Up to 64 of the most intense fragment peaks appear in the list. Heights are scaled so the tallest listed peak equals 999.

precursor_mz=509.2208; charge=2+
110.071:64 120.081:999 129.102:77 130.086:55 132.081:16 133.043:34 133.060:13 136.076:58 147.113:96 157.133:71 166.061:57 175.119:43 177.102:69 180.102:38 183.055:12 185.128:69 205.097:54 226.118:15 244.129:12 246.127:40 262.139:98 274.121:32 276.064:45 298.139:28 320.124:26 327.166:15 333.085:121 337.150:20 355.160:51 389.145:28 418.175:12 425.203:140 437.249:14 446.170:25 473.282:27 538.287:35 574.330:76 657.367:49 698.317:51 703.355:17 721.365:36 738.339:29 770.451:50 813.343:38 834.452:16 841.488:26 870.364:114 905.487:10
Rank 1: FGDC[Carbamidomethyl]IYDK, probability 99%
Mods: carbamidomethylation on C4; Formula: C45H64N10O15S; Error: -0.3 ppm; Observed mass: 1016.427 Da
Fragment ions:
147.113: y1
262.139: y2
425.203: y3
538.287: y4
698.317: y5
813.343: y6
870.364: y7
205.097: b2
320.124: b3
129.102: y1-H2O
130.086: y1-NH3
244.129: y2-H2O
177.102: a2
246.127: int C[Carbamidomethyl]I-CO
274.121: int C[Carbamidomethyl]I
276.064: int DC[Carbamidomethyl]
333.085: int GDC[Carbamidomethyl]
389.145: int DC[Carbamidomethyl]I
446.170: int GDC[Carbamidomethyl]I
120.081: immonium F
133.043: immonium C(cam)
136.076: immonium Y

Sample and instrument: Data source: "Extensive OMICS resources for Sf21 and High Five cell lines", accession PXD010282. Species listed for the study: Spodoptera frugiperda and Trichoplusia ni. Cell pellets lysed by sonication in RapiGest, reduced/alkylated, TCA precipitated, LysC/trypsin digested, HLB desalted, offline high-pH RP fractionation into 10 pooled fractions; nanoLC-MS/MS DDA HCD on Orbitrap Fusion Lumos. Sample conditions: strain: Sf21; material: cells; extract: tryptic peptides, high pH reversed-phase prefractionated; method: MaxQuant Andromeda peak list, HCD FTMS. Digestion was done with trypsin. Fragment m/z values are singly charged equivalents where a charge could be assigned, and as recorded otherwise.